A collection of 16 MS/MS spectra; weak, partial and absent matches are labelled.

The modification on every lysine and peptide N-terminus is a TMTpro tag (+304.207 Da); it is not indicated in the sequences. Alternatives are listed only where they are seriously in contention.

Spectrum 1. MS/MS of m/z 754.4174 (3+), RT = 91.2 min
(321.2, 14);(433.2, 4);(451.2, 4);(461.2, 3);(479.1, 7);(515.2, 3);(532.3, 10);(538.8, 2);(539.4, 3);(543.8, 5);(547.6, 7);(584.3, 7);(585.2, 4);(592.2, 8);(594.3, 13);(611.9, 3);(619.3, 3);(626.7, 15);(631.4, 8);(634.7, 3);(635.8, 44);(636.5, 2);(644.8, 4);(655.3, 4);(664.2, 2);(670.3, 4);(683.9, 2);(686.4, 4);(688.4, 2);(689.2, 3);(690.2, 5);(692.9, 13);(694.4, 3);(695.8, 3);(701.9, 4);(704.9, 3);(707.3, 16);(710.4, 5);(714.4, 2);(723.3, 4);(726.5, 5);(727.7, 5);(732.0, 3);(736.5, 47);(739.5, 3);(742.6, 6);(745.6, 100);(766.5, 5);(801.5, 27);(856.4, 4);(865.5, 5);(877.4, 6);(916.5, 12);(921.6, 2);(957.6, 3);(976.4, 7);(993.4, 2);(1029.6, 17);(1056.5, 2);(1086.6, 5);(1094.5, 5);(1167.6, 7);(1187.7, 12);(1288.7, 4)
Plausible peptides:
  QADFVQTPITGIFGGHIR: fairly confident, 90%
Elemental formula: C97[13C]7H162N26[15N]2O28
Calculated monoisotopic mass: 2260.2289 Da
Share of listed intensity explained: 10%
Source protein: Ubiquitin carboxyl-terminal hydrolase 10 (Usp10, P52479)
Organism: Mus musculus
Marked peaks: y5+ 539.4 | b3+ 619.3 | y12-NH3++ 626.7 | y6+ 686.4 | b11++ 732.0 | b4+ 766.5 | y8+ 856.4 | b5+ 865.5 | y9+ 957.6 | b7+ 1094.5 | y11+ 1167.6

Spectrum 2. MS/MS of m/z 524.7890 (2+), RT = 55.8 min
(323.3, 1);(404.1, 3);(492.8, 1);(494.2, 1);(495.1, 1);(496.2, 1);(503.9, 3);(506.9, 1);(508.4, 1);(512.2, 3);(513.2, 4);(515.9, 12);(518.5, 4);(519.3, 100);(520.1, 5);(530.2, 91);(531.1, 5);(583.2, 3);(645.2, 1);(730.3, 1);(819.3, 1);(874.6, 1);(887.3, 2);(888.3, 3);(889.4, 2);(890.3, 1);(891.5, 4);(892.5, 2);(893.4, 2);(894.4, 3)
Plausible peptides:
  VDPNGSR: tentative, 60%
Marked peaks: b1+ 404.1 | y5-H2O+ 512.2 | y5-NH3+ 513.2 | precursor-H2O++ 515.9 | b2+ 519.3 | b2+ M+1 520.1 | y5+ 530.2 | y5+ M+1 531.1

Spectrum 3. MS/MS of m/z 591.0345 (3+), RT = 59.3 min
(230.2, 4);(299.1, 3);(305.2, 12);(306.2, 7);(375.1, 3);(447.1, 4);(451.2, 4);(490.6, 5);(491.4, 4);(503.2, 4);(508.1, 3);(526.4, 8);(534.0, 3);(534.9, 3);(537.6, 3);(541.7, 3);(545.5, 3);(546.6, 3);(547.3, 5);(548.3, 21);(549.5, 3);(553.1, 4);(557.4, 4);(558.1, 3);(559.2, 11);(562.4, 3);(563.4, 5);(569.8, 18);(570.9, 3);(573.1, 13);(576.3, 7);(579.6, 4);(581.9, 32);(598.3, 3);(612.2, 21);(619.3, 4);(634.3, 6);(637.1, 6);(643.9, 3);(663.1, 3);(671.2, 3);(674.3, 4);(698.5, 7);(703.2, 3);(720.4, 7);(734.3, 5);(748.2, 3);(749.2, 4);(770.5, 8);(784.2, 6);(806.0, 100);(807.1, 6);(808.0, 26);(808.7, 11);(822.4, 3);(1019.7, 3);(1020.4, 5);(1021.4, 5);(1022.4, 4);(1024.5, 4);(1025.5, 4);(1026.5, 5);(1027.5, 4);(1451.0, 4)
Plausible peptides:
  AASGEAKPK: fairly confident, 95%
Elemental formula: C60[13C]21H138N14[15N]6O22
Calculated monoisotopic mass: 1770.0821 Da
Share of listed intensity explained: 21%
Marked peaks: y1+ 451.2 | y4++ 526.4 | y2+ 548.3 | y5-H2O++ 581.9 | b7++ 612.2 | y7++ 663.1 | y8++ 698.5 | b5+ 720.4

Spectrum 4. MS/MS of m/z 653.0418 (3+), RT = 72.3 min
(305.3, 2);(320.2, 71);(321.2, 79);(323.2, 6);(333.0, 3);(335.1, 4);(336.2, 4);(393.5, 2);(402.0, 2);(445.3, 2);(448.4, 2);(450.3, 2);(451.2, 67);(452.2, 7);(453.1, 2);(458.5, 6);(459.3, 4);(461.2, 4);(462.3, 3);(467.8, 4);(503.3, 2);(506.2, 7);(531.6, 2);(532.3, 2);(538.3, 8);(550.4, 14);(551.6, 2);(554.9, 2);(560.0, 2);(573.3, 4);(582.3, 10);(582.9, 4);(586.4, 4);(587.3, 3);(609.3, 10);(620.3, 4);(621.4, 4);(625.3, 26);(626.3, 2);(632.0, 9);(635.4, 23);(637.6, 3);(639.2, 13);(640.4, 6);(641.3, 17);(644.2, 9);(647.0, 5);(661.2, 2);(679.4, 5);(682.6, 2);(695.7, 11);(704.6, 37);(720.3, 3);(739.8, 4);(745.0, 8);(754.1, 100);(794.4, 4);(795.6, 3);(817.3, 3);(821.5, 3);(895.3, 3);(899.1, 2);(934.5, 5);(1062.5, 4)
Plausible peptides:
  SVQTTLQTDEVK: fairly confident, 90%
Elemental formula: C72[13C]14H147N17[15N]4O29
Calculated monoisotopic mass: 1956.1025 Da
Share of listed intensity explained: 40%
Marked peaks: y1+ 451.2 | y1+ M+1 452.2 | y2+ 550.4 | b8++ 582.3 | y3+ 679.4 | b10-H2O++ or b10-NH3++ 695.7 | b10++ 704.6 | b4+ 720.3 | b11++ 754.1 | y4+ 794.4 | b5+ 821.5 | y5+ 895.3 | b6+ 934.5 | b7+ 1062.5

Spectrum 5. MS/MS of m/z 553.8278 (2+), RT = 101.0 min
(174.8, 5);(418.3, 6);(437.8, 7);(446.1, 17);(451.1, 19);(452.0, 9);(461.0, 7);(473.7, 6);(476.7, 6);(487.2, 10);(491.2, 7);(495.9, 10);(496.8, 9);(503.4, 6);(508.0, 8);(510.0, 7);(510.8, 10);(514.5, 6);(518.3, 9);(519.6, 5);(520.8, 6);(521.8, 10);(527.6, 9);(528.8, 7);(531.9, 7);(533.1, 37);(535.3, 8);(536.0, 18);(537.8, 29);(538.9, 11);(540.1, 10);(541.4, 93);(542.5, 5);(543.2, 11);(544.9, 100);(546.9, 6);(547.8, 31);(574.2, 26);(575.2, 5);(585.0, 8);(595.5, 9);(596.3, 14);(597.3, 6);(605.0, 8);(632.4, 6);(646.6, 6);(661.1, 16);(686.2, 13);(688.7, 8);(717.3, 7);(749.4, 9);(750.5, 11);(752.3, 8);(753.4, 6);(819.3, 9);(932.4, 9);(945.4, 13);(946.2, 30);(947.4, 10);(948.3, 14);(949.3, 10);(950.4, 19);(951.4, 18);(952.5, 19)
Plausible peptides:
  IDIANTR: tentative, 45%
Marked peaks: b1+ 418.3 | b2+ 533.1 | precursor-H2O++ 544.9 | y5+ 574.2 | y5+ M+1 575.2 | b3+ 646.6 | b4+ 717.3 | b6+ 932.4

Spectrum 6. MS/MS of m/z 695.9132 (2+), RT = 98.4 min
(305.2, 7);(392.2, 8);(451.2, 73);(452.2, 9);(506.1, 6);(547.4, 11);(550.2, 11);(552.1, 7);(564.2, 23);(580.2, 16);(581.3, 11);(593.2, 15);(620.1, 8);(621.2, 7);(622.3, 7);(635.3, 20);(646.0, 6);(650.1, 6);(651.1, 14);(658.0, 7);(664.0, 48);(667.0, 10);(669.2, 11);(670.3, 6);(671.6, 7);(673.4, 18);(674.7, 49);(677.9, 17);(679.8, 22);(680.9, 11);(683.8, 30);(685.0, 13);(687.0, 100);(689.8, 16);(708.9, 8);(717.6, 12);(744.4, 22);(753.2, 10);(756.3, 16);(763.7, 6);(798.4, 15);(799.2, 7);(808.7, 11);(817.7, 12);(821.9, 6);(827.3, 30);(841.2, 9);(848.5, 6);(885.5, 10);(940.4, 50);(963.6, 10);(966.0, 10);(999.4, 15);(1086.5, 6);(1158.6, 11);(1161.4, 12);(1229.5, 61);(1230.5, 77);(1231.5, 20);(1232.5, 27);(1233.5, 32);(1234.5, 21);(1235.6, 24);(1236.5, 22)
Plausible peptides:
  SGGSFVTK: leaning, 75%
Marked peaks: b1+ 392.2 | y1+ 451.2 | y1+ M+1 452.2 | b3+ 506.1 | y2+ 552.1 | b4+ 593.2 | y3+ 651.1 | precursor-H2O++ 687.0 | y4+ 798.4 | y4+ M+1 799.2 | y5+ 885.5 | b7+ 940.4 | y7+ 999.4

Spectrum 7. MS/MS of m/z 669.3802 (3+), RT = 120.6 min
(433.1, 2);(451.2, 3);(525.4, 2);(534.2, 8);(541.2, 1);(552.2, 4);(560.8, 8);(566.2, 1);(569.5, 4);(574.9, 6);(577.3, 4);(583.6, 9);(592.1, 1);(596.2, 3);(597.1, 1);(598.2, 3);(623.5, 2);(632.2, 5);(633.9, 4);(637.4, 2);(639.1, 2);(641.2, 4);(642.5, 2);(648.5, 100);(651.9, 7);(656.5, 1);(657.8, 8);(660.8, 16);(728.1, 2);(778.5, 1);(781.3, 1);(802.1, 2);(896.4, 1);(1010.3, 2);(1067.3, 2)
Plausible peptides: no peptide assigned

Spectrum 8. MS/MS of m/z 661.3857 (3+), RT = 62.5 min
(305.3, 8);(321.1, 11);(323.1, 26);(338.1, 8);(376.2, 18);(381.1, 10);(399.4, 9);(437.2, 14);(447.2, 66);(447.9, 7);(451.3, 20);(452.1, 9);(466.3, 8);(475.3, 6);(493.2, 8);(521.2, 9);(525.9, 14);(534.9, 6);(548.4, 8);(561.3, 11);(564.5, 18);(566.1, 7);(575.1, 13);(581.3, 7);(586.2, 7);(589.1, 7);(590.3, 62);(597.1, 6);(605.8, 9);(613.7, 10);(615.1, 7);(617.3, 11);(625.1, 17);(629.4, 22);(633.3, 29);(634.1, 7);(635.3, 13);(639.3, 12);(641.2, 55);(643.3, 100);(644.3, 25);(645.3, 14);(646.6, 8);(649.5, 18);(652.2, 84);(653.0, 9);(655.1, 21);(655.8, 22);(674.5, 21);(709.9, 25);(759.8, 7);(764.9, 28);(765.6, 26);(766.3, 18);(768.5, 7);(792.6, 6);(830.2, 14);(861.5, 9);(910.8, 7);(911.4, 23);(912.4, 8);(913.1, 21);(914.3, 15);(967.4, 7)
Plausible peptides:
  LNGHQLENHALK: leaning, 65%
Marked peaks: y1+ 451.3 | b6-H2O++ 475.3 | y2+ 564.5 | b8++ 605.8 | y3+ 635.3 | b9++ 674.5 | b10++ 709.9 | b11++ 766.3 | b6+ 967.4

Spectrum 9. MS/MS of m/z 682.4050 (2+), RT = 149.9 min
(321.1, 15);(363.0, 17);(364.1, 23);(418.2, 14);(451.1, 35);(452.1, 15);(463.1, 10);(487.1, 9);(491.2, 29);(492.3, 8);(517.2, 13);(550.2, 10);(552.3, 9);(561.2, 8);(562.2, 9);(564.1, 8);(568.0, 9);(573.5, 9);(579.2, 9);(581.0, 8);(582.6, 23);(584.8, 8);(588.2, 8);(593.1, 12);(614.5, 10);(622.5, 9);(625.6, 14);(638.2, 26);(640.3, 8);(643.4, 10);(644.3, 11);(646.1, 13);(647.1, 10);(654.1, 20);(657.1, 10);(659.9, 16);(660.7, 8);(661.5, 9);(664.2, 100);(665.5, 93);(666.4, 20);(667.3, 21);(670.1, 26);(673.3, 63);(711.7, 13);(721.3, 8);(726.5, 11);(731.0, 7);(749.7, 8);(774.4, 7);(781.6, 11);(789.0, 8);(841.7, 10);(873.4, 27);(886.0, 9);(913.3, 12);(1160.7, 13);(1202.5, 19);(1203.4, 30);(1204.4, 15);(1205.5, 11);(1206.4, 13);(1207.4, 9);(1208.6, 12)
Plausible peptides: unassigned

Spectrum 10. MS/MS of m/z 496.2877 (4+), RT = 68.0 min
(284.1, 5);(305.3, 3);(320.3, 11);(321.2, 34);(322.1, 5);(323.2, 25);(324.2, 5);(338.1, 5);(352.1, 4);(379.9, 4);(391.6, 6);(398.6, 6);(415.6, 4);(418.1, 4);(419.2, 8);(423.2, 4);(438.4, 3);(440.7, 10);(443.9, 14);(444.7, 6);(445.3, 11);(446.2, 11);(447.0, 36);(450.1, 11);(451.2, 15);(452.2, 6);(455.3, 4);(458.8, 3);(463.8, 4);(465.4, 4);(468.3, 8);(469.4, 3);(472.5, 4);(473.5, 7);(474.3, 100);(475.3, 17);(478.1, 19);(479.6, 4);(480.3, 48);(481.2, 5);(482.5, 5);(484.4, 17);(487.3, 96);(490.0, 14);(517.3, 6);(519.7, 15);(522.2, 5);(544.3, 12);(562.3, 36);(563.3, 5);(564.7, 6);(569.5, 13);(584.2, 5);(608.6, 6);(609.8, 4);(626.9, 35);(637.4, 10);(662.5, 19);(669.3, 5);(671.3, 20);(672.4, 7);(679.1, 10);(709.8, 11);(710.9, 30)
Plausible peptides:
  GLSPADVAHEHLK: fairly confident, 90%
Elemental formula: C76[13C]14H146N20[15N]4O25
Calculated monoisotopic mass: 1981.1242 Da
Share of listed intensity explained: 36%
Source protein: Zinc finger protein GLI2 (Gli2, Q0VGT2)
Organism: Mus musculus
Marked peaks: y1+ 451.2 | y1+ M+1 452.2 | y10+++ 474.3 | y5++ 484.4 | y6++ 519.7 | b3-H2O+ 544.3 | b3+ 562.3 | b3+ M+1 563.3 | y7++ 569.5 | y8++ 626.9 | y9++ 662.5 | b11++ 709.8 | y10++ 710.9

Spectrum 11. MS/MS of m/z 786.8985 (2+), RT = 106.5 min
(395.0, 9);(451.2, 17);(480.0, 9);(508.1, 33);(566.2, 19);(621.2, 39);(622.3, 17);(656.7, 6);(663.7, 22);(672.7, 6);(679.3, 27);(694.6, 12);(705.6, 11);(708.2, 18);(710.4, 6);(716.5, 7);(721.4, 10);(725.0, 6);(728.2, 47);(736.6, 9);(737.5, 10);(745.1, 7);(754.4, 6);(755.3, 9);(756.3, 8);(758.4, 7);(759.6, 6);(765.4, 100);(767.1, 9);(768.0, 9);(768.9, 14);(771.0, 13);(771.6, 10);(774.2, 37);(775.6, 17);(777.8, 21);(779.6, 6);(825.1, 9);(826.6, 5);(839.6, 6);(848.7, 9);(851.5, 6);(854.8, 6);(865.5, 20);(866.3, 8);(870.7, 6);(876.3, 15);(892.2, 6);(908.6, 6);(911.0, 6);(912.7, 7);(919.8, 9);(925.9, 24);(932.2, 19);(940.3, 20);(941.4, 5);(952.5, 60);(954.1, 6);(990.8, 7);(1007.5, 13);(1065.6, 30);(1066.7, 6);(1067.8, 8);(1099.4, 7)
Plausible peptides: no confident match

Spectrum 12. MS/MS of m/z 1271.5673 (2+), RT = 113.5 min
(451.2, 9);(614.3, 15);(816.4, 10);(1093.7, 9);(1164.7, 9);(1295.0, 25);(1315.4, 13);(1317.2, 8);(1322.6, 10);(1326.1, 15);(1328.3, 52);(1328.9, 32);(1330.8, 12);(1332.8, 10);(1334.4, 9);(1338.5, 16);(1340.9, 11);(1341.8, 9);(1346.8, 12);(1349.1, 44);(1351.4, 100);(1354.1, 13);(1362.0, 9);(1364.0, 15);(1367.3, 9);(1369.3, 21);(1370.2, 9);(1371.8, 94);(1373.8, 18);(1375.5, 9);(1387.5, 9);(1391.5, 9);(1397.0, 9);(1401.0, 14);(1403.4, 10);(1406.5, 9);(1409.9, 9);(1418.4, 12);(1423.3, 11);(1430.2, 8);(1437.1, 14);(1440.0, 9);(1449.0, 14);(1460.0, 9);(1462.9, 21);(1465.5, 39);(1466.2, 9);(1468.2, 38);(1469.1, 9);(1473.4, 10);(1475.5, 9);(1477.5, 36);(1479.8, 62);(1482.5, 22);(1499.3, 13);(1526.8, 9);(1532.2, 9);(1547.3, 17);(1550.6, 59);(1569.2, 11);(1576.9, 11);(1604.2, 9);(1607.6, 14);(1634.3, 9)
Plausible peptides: no reliable match

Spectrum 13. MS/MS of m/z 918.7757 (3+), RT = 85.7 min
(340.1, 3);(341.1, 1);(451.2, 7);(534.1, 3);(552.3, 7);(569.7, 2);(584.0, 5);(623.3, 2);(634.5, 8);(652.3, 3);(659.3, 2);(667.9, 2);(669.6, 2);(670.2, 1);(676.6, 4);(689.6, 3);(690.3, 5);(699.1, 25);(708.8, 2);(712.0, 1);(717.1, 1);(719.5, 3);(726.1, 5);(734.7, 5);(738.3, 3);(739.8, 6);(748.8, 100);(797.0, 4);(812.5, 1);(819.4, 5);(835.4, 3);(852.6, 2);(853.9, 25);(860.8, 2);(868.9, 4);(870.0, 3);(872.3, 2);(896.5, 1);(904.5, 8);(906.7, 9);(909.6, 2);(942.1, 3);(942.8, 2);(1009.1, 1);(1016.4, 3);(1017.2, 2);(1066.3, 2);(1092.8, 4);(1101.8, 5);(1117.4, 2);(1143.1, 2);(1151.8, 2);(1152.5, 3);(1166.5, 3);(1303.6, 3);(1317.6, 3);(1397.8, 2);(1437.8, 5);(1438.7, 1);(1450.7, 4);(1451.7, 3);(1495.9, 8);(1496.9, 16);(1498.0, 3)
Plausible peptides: not identified

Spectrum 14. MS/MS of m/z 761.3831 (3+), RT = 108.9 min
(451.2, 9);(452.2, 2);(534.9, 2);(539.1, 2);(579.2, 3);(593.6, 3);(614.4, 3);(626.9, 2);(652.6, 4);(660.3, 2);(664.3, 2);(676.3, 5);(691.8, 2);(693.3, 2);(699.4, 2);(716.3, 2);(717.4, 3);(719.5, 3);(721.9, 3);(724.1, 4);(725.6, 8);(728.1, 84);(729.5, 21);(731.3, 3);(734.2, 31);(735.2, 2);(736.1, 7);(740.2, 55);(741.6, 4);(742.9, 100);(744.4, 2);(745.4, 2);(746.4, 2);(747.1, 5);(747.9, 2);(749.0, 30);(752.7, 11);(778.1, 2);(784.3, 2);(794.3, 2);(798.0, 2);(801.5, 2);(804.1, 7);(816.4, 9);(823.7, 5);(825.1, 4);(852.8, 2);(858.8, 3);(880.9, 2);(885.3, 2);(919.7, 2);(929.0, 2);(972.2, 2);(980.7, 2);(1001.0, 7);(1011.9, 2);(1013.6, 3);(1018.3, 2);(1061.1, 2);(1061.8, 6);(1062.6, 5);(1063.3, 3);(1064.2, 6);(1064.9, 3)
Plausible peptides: no confident match

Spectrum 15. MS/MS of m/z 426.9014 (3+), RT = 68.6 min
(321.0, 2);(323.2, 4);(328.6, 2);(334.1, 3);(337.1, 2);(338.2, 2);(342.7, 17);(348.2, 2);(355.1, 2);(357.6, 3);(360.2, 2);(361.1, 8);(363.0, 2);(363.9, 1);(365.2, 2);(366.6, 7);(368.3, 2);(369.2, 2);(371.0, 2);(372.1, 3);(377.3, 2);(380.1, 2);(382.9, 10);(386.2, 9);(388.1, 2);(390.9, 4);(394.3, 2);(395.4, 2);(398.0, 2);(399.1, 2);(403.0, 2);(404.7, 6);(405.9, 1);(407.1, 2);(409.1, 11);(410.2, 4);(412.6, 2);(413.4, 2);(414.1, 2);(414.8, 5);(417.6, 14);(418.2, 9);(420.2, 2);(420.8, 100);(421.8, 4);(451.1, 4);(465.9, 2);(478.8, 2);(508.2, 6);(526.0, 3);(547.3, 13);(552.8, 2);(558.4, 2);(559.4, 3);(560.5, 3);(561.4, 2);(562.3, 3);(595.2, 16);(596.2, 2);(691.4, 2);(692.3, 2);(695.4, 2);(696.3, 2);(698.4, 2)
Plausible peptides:
  IEHSFWR: leaning, 75%
Marked peaks: b3++ 342.7 | y2+ 361.1 | y5++ 366.6 | b4++ 386.2 | b1+ 418.2 | precursor-H2O+++ 420.8 | y3+ 508.2 | b2+ 547.3 | y4+ 595.2 | y4+ M+1 596.2

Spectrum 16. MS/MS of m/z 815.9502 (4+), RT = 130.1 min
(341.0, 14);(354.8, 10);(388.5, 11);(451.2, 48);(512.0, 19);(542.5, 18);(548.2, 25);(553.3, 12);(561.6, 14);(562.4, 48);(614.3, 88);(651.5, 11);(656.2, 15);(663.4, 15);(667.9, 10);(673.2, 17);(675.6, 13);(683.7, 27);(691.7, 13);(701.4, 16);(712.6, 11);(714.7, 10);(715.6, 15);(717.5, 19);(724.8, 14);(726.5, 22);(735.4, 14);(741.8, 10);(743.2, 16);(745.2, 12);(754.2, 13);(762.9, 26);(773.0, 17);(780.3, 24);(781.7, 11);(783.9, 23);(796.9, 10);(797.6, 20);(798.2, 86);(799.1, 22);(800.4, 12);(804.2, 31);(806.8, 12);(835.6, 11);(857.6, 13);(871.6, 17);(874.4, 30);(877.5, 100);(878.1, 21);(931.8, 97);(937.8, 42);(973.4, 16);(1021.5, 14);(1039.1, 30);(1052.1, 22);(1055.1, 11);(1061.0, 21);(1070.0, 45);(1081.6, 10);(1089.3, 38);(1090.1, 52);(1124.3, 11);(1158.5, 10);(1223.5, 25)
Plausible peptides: not identified

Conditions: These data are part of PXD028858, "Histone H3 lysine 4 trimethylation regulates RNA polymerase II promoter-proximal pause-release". The sample comes from Mus musculus. Cell lysates immunoprecipitated with anti-RNAPII (8WG16) or IgG, on-bead trypsin/LysC digestion, TMTpro labelling, pooled, high-pH reversed-phase fractionation into 4 fractions plus unfractionated; nanoAcquity LC on Orbitrap Fusion Lumos. Proteolysis was carried out with trypsin. Recorded with CID fragmentation (instrument: Orbitrap Fusion Lumos). Fragment tolerance: 0.5 m/z.